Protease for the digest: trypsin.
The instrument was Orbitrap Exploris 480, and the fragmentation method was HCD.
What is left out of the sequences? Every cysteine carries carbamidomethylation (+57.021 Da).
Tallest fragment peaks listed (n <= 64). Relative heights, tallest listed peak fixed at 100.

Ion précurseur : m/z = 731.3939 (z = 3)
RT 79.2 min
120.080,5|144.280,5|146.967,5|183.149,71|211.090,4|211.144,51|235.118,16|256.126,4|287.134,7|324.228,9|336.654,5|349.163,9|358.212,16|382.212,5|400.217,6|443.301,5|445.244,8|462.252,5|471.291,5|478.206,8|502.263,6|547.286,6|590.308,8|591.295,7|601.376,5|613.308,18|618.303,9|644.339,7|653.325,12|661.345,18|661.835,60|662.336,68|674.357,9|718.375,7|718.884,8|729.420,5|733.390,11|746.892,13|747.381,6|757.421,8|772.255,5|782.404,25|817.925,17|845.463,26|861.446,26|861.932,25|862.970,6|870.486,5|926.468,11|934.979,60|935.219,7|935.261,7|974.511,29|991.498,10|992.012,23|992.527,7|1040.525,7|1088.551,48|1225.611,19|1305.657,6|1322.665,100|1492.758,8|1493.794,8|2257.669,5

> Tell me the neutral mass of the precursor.
2191.160 Da; that is (m/z − 1.00728) times 3.

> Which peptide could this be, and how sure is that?
IPIFSAAGLPHNEIAAQICR[+14.0157] (confidence 0.90)

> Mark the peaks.
120.080 -> F immonium | 183.149 -> a2 | 211.144 -> b2 | 235.118 -> int(PH) | 287.134 -> int(SAAG) | 324.228 -> b3 | 349.163 -> y2 | 358.212 -> int(PIF) | 443.301 -> a4 | 445.244 -> int(PIFS) | 462.252 -> y3 | 471.291 -> b4 | 478.206 -> int(PHNE) | 590.308 -> y4 | 613.308 -> y10^2 | 653.325 -> y11-17^2 | 661.345 -> y5 | 661.835 -> y11^2 | 662.336 -> y11^2 isotope | 674.357 -> b13^2 | 718.375 -> y12^2 | 746.892 -> y13^2 | 757.421 -> b8 | 782.404 -> y14^2 | 817.925 -> y15^2 | 845.463 -> y7 | 861.446 -> y16^2 | 926.468 -> y17-17^2 | 934.979 -> y17^2 | 974.511 -> y8 | 1088.551 -> y9 | 1225.611 -> y10 | 1305.657 -> y11-17 | 1322.665 -> y11 | 1492.758 -> y13

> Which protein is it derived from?
V-type proton ATPase subunit B, brain isoform (Atp6v1b2, P62815), residues 189 to 208 (other genes whose proteins hold it: 2).

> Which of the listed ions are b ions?
b2, b3, b4, b8 and b13.

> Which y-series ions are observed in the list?
y2, y3, y4, y5, y7, y8, y9, y10, y11, y12, y13, y14, y15, y16 and y17.